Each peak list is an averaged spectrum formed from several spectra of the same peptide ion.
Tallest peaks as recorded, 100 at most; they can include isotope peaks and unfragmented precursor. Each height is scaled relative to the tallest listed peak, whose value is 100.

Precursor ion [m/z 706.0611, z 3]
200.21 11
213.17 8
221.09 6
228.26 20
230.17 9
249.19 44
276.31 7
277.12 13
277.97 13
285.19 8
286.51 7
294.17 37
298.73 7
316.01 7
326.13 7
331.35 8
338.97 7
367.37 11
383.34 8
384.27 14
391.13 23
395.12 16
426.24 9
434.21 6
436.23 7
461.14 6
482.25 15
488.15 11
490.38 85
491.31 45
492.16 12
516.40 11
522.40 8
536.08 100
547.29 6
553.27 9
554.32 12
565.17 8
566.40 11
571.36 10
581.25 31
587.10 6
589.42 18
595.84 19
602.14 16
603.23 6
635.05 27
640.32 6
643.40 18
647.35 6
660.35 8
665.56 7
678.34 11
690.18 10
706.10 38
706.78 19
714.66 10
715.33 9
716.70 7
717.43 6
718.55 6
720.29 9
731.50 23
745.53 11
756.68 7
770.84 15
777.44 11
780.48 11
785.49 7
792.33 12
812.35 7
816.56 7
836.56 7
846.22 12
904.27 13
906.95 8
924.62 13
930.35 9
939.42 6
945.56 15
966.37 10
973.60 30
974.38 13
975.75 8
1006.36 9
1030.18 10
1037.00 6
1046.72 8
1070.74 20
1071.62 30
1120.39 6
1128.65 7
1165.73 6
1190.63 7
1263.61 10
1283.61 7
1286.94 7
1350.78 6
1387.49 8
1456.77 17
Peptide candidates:
1. YINIGVAVDTPN[+0.9840]GLVVPVFK (99%)
Mods: deamidation on N12
Formula: C100H158N22O28
Bond coverage: 10 of 19
Order not shown by the fragments: Y1-I2, I4-V6, V8-D9, N12-V15, P17-V18, F19-K20
Fragment ions: y2 (294.17); y4 (490.38); y5 (589.42); y9 (973.60); y10 (1070.74); y10 2+ (536.08); y14 (1456.77); b2 (277.12); b3 (391.13); b6 (660.35); b7 (731.50); b9 (945.56); b10 (1046.72); y2-H2O (276.31); y12-H2O 2+ (635.05); b6-NH3 (643.40); a2 (249.19)

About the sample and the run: Taxonomy: Escherichia coli. Fragmentation used: HCD. Fragments were measured at unit resolution, so match them within 0.5 m/z.